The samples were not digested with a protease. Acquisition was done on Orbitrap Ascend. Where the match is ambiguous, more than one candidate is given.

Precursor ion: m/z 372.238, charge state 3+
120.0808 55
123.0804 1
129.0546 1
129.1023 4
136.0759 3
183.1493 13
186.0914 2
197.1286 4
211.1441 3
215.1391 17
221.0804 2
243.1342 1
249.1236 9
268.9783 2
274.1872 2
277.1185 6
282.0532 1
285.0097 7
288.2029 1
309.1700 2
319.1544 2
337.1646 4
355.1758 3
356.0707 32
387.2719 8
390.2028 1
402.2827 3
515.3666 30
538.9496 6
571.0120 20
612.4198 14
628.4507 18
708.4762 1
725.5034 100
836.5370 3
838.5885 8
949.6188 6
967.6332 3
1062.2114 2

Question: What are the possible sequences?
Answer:
#1 FEIPIKVRL, confident, 99%

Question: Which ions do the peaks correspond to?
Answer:
288.2029 y2
387.2719 y3
515.3666 y4
628.4507 y5
725.5034 y6
838.5885 y7
967.6332 y8
277.1185 b2
390.2028 b3
708.4762 y6-NH3
949.6188 y8-H2O
249.1236 a2
183.1493 int IP-CO
211.1441 int IP
215.1391 int EI-CO
243.1342 int EI
120.0808 F immonium